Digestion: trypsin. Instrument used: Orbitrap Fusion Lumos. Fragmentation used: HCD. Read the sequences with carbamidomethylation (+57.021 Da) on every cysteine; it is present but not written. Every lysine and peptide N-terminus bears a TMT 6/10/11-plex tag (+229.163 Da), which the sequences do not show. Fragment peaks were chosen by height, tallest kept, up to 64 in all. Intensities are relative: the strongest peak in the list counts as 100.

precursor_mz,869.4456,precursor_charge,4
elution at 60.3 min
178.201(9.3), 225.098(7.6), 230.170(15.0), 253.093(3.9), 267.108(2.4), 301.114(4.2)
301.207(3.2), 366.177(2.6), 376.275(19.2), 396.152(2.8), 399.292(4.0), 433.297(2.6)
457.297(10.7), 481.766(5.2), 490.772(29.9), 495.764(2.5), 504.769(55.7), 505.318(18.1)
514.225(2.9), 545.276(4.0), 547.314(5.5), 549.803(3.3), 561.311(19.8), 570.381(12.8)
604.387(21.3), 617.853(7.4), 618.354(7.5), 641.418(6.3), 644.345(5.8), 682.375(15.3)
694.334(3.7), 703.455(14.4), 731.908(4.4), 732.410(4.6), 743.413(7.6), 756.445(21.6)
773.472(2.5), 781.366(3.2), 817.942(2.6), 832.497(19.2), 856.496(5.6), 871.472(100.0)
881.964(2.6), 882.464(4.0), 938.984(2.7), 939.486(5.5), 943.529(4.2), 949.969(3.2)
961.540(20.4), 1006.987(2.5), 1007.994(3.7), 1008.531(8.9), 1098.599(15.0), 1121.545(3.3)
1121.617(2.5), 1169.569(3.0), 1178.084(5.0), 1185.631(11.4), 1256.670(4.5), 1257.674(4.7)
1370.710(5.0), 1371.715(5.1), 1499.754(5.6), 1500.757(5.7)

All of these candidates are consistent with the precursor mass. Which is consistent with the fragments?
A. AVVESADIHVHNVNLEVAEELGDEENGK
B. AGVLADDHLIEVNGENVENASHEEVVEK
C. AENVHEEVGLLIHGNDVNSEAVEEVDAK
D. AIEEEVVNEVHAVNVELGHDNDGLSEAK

B
Matching the b and y ions to the spectrum gives 3 for A, 29 for B, 2 for C and 3 for D.

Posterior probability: 0.99
Fragment ions:
- 376.275: y1
- 505.318: y2
- 604.387: y3
- 703.455: y4
- 832.497: y5
- 961.540: y6
- 1098.599: y7
- 549.803: y7^2+
- 1185.631: y8
- 1256.670: y9
- 1370.710: y10
- 1499.754: y11
- 949.969: y15^2+
- 1006.987: y16^2+
- 301.207: b1
- 457.297: b3
- 570.381: b4
- 641.418: b5
- 756.445: b6
- 871.472: b7
- 1008.531: b8
- 504.769: b8^2+
- 1121.617: b9
- 561.311: b9^2+
- 617.853: b10^2+
- 682.375: b11^2+
- 731.908: b12^2+
- 881.964: b15^2+
- 938.984: b16^2+
- 943.529: y6-H2O
- 495.764: b8-H2O^2+
- 225.098: int SH
- 253.093: int DH
- 267.108: int HE
- 301.114: int NGE
- 366.177: int DHL
- 396.152: int HEE
- 230.170: cleaved tag
- 618.354: b10^2+ isotope
- 732.410: b12^2+ isotope
- 882.464: b15^2+ isotope
- 939.486: b16^2+ isotope
- 1257.674: y9 isotope
- 1371.715: y10 isotope
- 1500.757: y11 isotope